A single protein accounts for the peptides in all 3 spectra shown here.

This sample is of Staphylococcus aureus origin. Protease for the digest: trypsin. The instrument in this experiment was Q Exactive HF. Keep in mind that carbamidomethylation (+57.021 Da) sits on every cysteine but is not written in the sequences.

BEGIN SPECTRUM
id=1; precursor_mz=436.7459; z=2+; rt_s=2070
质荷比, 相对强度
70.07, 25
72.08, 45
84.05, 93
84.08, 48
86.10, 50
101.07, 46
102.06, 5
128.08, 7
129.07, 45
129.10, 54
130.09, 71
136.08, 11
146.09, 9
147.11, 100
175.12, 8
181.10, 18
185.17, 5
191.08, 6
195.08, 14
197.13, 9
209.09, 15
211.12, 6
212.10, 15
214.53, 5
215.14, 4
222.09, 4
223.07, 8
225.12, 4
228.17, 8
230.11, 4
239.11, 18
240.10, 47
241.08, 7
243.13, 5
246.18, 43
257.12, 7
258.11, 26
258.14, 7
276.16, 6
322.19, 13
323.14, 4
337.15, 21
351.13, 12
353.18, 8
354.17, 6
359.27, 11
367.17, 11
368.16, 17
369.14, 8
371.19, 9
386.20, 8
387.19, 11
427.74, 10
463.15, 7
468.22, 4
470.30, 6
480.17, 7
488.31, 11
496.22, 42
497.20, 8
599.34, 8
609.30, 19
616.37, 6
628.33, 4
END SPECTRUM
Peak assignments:
m/z 147.11: y1
m/z 246.18: y2
m/z 359.27: y3
m/z 488.31: y4
m/z 616.37: y5
m/z 257.12: b2
m/z 129.10: y1-H2O
m/z 130.09: y1-NH3
m/z 228.17: y2-H2O
m/z 470.30: y4-H2O
m/z 599.34: y5-NH3
m/z 239.11: b2-H2O
m/z 240.10: b2-NH3
m/z 367.17: b3-H2O
m/z 368.16: b3-NH3
m/z 496.22: b4-H2O
m/z 497.20: b4-NH3
m/z 609.30: b5-H2O
m/z 101.07: a1
m/z 427.74: parent-H2O²⁺
m/z 215.14: int. EI-CO
m/z 225.12: int. EI-H2O
m/z 230.11: int. QE-CO
m/z 243.13: int. EI
m/z 258.11: int. QE
m/z 353.18: int. QEI-H2O
m/z 371.19: int. QEI
m/z 72.08: Imm-V
m/z 84.05: Imm-E-H2O
m/z 84.08: Imm-K-NH3
m/z 86.10: Imm-L/I
m/z 102.06: Imm-E
Interpretation: QQQEIVK
Match confidence: 99%

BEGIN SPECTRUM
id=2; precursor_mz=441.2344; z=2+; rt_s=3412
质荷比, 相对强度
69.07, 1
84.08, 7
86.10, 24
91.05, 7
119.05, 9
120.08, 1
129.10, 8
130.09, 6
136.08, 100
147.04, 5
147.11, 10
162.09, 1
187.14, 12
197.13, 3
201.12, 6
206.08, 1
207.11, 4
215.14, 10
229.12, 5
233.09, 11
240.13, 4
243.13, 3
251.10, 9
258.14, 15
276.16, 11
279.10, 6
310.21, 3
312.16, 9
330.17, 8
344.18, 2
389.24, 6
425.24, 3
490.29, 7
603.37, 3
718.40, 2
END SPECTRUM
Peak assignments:
m/z 147.11: y1
m/z 276.16: y2
m/z 389.24: y3
m/z 490.29: y4
m/z 603.37: y5
m/z 718.40: y6
m/z 279.10: b2
m/z 129.10: y1-H2O
m/z 130.09: y1-NH3
m/z 258.14: y2-H2O
m/z 251.10: a2
m/z 187.14: int. IT-CO
m/z 197.13: int. IT-H2O
m/z 201.12: int. DI-CO
m/z 215.14: int. IT
m/z 229.12: int. DI
m/z 243.13: int. IE
m/z 312.16: int. DIT-H2O
m/z 330.17: int. DIT
m/z 344.18: int. TIE
m/z 84.08: Imm-K-NH3
m/z 86.10: Imm-L/I
m/z 136.08: Imm-Y
Interpretation: YDITIEK
Match confidence: 99%

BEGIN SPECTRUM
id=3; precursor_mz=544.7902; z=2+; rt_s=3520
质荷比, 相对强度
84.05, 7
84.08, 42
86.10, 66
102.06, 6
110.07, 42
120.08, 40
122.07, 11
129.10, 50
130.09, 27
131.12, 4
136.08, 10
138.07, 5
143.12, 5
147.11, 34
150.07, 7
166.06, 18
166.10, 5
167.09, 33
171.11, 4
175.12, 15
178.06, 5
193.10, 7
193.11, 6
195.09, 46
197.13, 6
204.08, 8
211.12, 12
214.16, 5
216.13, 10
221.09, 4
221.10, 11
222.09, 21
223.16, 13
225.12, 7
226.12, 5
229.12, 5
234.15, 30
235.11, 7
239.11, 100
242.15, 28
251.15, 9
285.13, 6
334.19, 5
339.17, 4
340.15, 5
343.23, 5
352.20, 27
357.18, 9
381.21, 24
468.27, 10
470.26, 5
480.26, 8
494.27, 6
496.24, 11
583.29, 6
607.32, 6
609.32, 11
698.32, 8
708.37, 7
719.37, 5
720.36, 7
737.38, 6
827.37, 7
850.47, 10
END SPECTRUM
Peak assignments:
m/z 147.11: y1
m/z 234.15: y2
m/z 381.21: y3
m/z 496.24: y4
m/z 609.32: y5
m/z 737.38: y6
m/z 850.47: y7
m/z 494.27: y8²⁺
m/z 239.11: b2
m/z 352.20: b3
m/z 480.26: b4
m/z 708.37: b6
m/z 129.10: y1-H2O
m/z 130.09: y1-NH3
m/z 216.13: y2-H2O
m/z 719.37: y6-H2O
m/z 720.36: y6-NH3
m/z 221.10: b2-H2O
m/z 334.19: b3-H2O
m/z 211.12: a2
m/z 214.16: int. IQ-CO
m/z 223.16: int. HI-CO
m/z 229.12: int. LD
m/z 235.11: int. FS
m/z 242.15: int. IQ
m/z 251.15: int. HI
m/z 357.18: int. QLD
m/z 470.26: int. IQLD
m/z 84.05: Imm-Q-NH3
m/z 84.08: Imm-K-NH3
m/z 86.10: Imm-L/I
m/z 110.07: Imm-H
m/z 120.08: Imm-F
Interpretation: THIQLDFSK
Match confidence: 99%

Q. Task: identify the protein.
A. Glucose-6-phosphate isomerase (pgi, P64194).

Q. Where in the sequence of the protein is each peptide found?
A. THIQLDFSK (2-10), QQQEIVK (22-28), YDITIEK (331-337).

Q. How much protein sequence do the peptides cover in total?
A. In residues: 23 of 443, or 5%.